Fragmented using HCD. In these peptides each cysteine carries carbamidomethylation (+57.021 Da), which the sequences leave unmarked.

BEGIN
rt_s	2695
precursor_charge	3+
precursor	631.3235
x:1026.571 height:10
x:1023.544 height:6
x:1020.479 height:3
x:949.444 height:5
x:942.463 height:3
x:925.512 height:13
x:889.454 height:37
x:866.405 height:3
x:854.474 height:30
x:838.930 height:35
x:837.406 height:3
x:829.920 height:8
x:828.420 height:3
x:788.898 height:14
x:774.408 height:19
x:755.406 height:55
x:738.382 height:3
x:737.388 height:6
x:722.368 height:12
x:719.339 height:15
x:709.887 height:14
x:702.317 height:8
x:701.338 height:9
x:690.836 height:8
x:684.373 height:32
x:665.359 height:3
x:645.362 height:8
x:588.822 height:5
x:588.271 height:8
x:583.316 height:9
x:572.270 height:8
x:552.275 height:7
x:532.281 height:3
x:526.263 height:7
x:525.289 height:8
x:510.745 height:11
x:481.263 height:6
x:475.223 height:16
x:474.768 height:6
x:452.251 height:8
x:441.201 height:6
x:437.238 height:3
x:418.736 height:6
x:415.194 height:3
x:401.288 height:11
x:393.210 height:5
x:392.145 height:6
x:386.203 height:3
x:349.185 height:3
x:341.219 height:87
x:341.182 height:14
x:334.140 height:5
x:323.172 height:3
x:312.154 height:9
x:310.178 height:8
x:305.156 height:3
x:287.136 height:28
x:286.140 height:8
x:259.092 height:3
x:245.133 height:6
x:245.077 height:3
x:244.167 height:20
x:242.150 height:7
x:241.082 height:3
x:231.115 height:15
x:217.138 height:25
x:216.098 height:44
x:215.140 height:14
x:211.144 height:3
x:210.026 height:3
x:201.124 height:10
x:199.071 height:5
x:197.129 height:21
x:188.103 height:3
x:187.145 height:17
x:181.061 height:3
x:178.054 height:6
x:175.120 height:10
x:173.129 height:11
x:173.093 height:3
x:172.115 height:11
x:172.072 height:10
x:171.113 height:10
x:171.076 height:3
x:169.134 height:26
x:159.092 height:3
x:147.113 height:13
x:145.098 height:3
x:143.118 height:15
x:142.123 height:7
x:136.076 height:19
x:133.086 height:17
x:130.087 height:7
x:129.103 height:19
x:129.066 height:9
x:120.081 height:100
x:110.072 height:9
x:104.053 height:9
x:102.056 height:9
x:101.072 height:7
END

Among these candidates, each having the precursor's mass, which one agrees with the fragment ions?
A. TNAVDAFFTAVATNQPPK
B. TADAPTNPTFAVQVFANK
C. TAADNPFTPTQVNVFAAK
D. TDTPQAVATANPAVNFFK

Answer: A

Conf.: 99%
Annotated peaks: 101.072 [Imm-Q], 120.081 [Imm-F], 129.103 [y1-H2O], 130.087 [y1-NH3], 145.098 [internal TA-CO], 147.113 [y1], 171.113 [y3 2+], 173.093 [internal TA], 188.103 [a2], 199.071 [b2-NH3], 216.098 [b2], 242.150 [internal AVA], 244.167 [y2], 286.140 [internal AVD], 287.136 [b3], 323.172 [internal QPP], 334.140 [internal DAF], 341.219 [y3], 386.203 [b4], 415.194 [internal ATNQ], 418.736 [y8-H2O 2+], 452.251 [y4-NH3], 572.270 [b6], 583.316 [y5], 684.373 [y6], 702.317 [b7-NH3], 719.339 [b7], 737.388 [y7-H2O], 738.382 [y7-NH3], 755.406 [y7], 838.930 [y16 2+], 854.474 [y8], 866.405 [b8], 925.512 [y9], 949.444 [b9-H2O], 1020.479 [b10-H2O], 1026.571 [y10]